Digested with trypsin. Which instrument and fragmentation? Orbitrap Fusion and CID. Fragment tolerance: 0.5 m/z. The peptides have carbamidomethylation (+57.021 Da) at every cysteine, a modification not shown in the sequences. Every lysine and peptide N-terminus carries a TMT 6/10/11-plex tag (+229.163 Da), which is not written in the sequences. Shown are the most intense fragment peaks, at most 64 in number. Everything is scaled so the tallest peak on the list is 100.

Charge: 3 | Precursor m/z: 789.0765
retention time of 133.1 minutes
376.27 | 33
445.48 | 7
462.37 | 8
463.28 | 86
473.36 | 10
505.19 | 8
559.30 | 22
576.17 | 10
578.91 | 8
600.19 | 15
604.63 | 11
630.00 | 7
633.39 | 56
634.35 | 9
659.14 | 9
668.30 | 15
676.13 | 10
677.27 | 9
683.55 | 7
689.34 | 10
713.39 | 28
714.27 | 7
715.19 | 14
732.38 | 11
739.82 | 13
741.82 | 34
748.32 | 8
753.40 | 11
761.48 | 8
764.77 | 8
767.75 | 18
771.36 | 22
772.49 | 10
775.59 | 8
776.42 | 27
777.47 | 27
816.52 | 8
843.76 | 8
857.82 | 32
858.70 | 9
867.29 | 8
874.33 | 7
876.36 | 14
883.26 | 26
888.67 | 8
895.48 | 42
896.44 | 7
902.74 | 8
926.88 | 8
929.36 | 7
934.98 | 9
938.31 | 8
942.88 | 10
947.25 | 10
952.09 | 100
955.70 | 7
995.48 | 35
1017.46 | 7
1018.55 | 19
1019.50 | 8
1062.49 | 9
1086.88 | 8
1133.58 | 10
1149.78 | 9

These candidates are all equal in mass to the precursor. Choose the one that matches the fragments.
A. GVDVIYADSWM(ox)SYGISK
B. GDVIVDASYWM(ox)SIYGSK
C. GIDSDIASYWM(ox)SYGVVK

A - GVDVIYADSWM(ox)SYGISK. Looking at matched b and y ions, we get 11 for A, 7 for B and 3 for C.

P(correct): 0.99
Peak labels: 376.27 is y1 +K; 463.28 is y2 +S; 633.39 is y4 +GI; 713.39 is b5; 876.36 is b6 +Y; 1062.49 is b8 +AD; 668.30 is b10(2+) +SW; 741.82 is b11(2+) +M(ox); 895.48 is b14(2+) +SYG; 952.09 is b15(2+) +I; 995.48 is b16(2+) +S; 559.30 is y3-NH3; 776.42 is b12-H2O(2+); 857.82 is b13-H2O(2+); 942.88 is b15-H2O(2+); 634.35 is y4 M+1; 714.27 is b5 M+1